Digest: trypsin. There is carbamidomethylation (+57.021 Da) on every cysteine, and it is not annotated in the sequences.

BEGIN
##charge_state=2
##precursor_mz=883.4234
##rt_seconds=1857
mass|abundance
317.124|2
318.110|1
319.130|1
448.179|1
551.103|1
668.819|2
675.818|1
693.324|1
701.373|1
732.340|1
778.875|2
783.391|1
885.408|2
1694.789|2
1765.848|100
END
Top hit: AMNIVDEDGNRYIAGK
Confidence: 60%
Observed mass: 1764.832 Da
Fragment annotation:
b3: 317.124
y12++: 668.819
y15: 1694.789
precursor: 1765.848